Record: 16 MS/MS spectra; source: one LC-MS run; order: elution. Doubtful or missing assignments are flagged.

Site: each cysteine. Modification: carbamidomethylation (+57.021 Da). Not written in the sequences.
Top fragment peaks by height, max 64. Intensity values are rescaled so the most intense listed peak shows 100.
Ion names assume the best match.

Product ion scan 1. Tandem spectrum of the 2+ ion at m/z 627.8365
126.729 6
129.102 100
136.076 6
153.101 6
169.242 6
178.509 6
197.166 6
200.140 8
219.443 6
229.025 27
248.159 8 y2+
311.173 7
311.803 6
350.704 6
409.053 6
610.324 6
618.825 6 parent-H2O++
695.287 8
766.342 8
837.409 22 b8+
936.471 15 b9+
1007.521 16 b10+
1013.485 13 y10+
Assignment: KLGPDDPNVAKT 90%
Chemical formula: C54H91N15O19

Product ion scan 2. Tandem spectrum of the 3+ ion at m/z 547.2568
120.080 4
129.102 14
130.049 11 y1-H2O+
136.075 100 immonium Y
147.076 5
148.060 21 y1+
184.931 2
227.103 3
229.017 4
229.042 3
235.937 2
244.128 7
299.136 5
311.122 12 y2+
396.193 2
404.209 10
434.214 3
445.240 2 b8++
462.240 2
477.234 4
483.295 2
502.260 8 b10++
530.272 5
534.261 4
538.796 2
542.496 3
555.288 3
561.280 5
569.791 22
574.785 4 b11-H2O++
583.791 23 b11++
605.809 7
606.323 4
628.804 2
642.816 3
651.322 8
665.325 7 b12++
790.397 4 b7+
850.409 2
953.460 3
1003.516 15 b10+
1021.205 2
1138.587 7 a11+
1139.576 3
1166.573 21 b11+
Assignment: KTTRTSDVGGYYYE 90%
Chemical formula: C72H106N18O26

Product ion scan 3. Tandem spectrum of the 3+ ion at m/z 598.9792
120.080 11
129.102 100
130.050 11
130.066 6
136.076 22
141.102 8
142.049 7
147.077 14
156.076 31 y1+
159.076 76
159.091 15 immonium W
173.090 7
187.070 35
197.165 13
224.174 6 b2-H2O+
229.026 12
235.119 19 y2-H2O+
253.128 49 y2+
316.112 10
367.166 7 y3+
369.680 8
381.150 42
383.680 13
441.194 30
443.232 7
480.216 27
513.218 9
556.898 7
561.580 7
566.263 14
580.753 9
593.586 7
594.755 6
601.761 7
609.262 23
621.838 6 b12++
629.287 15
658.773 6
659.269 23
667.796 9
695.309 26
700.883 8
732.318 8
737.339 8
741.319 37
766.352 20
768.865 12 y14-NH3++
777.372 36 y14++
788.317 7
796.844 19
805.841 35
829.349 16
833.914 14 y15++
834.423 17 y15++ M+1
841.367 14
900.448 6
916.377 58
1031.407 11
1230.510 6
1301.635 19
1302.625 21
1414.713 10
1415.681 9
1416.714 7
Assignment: KLSGVERANSVTWNPH 90%
Chemical formula: C78H123N25O24

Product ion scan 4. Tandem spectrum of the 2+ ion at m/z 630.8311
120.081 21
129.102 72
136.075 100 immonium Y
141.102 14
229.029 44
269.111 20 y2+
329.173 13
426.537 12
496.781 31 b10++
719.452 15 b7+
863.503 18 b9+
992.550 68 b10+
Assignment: KLGHGLLSGEYS 90%
Chemical formula: C56H89N15O18

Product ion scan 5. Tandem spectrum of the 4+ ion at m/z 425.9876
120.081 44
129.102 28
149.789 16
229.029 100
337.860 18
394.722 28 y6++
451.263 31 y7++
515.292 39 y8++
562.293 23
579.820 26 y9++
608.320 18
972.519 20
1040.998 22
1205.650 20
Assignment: KTALEEQLSRLQRE 90%
Chemical formula: C71H125N23O25

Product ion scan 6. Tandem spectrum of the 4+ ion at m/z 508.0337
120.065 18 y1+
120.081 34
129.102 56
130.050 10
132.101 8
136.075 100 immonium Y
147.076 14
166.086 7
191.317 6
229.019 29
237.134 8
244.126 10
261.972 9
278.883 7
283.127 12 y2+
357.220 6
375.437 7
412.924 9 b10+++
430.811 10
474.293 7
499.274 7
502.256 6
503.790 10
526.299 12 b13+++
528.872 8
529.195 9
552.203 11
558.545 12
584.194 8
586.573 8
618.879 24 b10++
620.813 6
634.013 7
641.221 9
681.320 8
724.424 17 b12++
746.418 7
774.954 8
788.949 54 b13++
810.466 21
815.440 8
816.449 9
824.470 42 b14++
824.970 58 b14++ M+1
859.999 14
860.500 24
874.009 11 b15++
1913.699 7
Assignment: KRNELVIRVQPNEAVYT 90%
Chemical formula: C89H149N27O27

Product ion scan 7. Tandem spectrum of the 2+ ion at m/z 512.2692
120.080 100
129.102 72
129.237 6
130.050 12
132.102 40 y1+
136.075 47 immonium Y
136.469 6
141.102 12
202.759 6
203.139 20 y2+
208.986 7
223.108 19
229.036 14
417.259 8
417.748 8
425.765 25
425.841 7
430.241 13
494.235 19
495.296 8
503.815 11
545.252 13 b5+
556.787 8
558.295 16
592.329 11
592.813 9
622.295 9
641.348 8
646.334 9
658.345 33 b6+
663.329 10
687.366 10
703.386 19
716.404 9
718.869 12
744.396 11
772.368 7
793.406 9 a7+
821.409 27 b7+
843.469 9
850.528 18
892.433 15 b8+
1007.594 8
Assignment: KGTEELYAI 99%
Chemical formula: C46H74N10O16

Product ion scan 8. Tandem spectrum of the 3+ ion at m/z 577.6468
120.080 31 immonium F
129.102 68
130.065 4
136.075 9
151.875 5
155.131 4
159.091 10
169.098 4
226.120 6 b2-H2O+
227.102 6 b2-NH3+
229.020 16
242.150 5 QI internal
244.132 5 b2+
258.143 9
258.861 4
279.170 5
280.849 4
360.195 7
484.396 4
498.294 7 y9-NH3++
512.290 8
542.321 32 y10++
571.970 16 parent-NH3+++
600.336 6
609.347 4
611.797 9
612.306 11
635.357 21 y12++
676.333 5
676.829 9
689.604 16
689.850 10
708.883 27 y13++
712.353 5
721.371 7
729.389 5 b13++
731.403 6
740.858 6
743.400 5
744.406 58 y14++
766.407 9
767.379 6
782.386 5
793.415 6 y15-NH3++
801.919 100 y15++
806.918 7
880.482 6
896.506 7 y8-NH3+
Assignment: KDAFADAVQRARQIAA 90%
Chemical formula: C74H123N25O23

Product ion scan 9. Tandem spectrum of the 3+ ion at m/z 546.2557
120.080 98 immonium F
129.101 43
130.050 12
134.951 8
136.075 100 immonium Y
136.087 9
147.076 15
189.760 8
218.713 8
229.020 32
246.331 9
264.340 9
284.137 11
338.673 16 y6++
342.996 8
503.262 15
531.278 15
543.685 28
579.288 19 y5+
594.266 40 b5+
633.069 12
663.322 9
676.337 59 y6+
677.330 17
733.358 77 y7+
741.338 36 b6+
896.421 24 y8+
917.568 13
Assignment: KFASCFYGPFRDAA 90%
Chemical formula: C76H105N19O20S

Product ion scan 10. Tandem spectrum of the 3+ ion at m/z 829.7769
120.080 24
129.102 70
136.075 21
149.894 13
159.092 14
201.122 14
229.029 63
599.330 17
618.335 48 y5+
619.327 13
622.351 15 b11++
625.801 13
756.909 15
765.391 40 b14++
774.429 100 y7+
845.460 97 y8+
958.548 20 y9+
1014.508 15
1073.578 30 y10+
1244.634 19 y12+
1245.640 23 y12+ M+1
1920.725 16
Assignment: KTKVIESTQDLGNDLAGVMALQR 90%
Chemical formula: C105H183N31O36S

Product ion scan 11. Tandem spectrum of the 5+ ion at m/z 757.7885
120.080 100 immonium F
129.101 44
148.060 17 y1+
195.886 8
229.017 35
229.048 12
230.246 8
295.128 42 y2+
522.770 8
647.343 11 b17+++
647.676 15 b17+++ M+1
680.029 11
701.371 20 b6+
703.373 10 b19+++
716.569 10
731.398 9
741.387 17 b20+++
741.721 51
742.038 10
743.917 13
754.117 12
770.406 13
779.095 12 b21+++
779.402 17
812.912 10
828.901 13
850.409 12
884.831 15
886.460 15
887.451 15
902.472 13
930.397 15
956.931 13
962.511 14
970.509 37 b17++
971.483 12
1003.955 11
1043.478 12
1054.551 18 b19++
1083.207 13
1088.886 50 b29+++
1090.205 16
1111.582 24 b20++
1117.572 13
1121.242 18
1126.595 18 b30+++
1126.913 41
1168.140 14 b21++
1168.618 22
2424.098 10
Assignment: KSEKDLEQRRAAGEVLEPANLLAEEKDEDLLFE 90%
Chemical formula: C163H266N44O59

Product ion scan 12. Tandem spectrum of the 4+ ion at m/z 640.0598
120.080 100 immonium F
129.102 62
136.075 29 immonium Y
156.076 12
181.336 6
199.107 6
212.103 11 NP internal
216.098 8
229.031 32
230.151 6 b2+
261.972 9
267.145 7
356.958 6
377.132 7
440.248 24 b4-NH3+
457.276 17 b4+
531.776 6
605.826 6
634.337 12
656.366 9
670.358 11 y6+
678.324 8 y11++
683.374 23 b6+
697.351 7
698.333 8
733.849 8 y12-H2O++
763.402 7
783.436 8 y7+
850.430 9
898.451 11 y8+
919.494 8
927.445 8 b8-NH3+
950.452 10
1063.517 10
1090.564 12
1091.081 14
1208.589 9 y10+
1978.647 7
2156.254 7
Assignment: KTLNPEFNEEFFYDIKHSDLA 90%
Chemical formula: C118H169N27O37

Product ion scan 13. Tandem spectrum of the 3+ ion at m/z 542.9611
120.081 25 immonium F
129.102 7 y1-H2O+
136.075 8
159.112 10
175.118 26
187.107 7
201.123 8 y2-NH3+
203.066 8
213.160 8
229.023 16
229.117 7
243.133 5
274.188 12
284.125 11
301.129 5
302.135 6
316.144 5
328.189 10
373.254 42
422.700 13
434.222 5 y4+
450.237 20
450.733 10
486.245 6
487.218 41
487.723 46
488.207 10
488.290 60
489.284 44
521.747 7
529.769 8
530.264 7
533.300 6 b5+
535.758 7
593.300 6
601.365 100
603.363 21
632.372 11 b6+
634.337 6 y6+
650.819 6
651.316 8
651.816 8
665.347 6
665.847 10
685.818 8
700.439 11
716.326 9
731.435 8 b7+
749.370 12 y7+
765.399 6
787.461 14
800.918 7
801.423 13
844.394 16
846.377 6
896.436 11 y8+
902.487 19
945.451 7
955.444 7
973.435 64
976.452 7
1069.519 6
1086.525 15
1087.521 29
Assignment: KGSIFVVFDSIESAK 90%
Chemical formula: C75H119N17O23

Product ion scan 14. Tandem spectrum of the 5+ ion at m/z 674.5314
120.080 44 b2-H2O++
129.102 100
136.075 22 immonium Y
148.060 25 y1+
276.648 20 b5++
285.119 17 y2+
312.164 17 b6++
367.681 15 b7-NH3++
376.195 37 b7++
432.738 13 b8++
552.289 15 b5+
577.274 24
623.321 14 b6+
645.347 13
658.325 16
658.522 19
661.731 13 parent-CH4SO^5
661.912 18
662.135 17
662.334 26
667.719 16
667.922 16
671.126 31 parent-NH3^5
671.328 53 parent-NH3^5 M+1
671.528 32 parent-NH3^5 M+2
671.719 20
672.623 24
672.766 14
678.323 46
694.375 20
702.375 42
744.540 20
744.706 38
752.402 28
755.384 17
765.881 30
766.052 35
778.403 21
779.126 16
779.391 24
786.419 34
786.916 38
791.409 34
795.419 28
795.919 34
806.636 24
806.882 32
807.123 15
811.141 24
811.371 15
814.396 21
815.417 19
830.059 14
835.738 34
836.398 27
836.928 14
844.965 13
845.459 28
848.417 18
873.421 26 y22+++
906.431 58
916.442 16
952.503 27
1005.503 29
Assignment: KQASHAQLGDAYDQEIRELRATLEM(ox)VNHE 60%
Likely interfering peptide: KLTGM(ox)AFRVPTANVSVVDLTCRLE (4+, m/z 674.10): y4+ 577.27, y5+ 678.32, y6+ 791.41, y7+ 906.43, y8+ 1005.50

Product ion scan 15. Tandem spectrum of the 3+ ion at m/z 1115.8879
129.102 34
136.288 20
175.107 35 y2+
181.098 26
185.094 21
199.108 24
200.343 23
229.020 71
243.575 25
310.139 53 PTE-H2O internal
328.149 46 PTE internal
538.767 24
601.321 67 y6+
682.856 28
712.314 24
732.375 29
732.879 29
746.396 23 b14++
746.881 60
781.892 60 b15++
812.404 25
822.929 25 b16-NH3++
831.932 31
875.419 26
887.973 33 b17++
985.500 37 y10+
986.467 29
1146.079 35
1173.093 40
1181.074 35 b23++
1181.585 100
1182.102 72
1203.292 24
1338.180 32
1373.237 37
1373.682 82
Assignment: KAFNNKGDGPYSLVAVINSAQDAPSEAPTEVGV 60%

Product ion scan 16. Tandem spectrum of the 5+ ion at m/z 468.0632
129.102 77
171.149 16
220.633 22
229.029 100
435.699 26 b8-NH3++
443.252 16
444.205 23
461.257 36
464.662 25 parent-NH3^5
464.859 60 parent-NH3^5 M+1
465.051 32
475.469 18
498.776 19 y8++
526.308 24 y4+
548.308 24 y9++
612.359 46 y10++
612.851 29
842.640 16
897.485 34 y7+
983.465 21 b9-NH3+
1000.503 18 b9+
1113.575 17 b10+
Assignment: KREATADDLIKVVEELTRIH 90%
Chemical formula: C101H174N30O33

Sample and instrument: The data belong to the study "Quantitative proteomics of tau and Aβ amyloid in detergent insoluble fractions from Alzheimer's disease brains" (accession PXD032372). The sample analysed here came from Homo sapiens. Sarkosyl-insoluble pellets from frontal cortex of Alzheimer's disease brains were analysed by quantitative proteomics to measure amyloid-beta and tau peptides and their modifications. All runs are from AD brains; there is no control group. The sample: material: frontal cortex; clinical group: Alzheimer's disease. Cleaved with Lys-N. Acquired on Orbitrap Eclipse with HCD.